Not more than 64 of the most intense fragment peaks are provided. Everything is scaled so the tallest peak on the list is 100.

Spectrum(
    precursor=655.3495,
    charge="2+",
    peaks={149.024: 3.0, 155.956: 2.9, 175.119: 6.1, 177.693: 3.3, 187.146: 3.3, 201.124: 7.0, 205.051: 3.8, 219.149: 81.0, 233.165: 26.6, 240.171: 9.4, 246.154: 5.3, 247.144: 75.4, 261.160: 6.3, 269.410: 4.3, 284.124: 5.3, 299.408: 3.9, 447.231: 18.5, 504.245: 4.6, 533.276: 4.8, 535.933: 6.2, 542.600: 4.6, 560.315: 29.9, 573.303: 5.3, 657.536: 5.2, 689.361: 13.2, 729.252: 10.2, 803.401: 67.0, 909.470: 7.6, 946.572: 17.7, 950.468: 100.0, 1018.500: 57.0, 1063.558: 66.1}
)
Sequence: FVIFNELSNAR 99%
Molecular formula: C60H92N16O17 | Mass error: +1.4 ppm | Explained intensity: 77% | Bonds covered: 8 of 10 | From protein: Integrator complex subunit 1 (Ints1, Q6P4S8) | Precursor neutral mass: 1308.684 Da
Interpreted peaks: y(1) = 175.119, int LS = 201.124, a(2) = 219.149, int IF-CO = 233.165, y(2) = 246.154, b(2) = 247.144, int IF = 261.160, y(4) = 447.231, int IFNE = 504.245, y(5) = 560.315, y(10)-NH3²⁺ = 573.303, y(6) = 689.361, y(7) = 803.401, y(8) = 950.468, y(9) = 1063.558

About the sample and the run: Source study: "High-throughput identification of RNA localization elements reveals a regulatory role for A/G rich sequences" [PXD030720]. The analysed material came from Mus musculus. Conditions of this sample: material: RNA pull-down eluate from differentiated neuronal cell lysate; extract: desthiobiotinylated RNA affinity purification. Proteins were subjected to digestion with trypsin. Instrument: Q Exactive HF. Fragment peaks have been charge-reduced to 1+ wherever their charge could be determined.